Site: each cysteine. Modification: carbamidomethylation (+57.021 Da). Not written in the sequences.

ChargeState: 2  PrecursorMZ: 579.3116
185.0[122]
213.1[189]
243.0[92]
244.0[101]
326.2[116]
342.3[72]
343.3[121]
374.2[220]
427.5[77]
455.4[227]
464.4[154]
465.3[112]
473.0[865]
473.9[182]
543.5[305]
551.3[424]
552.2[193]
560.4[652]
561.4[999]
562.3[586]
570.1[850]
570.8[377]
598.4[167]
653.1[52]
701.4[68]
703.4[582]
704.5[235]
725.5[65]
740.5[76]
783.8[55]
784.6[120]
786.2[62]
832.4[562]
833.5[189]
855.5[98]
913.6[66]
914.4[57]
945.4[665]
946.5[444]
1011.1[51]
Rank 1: VLLEE[+14.0157]GEAQR
Assignment confidence: 90%
Mods: methylation on E5 | Calculated mass: 1156.6088 Da | Error: -0.1 ppm | Intensity explained: 52% | Bonds covered: 6 of 9 | Organism: Homo sapiens | Observed mass: 1156.609 Da | Order taken from the database: V1-L2, G6-E7, Q9-R10
What each peak is: p-18^2 at 570.1, y8 at 945.4, y5 at 560.4, y6 at 703.4, y7 at 832.4, y8+i at 946.5, y6+i at 704.5, b4 at 455.4, y3 at 374.2, y7+i at 833.5, b2 at 213.1, b5 at 598.4, y8-18^2 at 464.4, y6-18^2 at 343.3, b3 at 326.2, b8 at 855.5, a4 at 427.5

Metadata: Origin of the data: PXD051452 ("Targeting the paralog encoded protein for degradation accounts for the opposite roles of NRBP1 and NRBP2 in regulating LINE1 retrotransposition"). The biological material was derived from Homo sapiens. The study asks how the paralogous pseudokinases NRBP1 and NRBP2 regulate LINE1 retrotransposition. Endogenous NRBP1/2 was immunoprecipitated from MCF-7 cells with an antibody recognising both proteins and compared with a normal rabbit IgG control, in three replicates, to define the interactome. Sample conditions: strain: MCF-7; material: cells; extract: immunoprecipitate, in-gel trypsin digest. The protease used was trypsin. Low-resolution MS/MS; allow 0.5 m/z on fragment masses.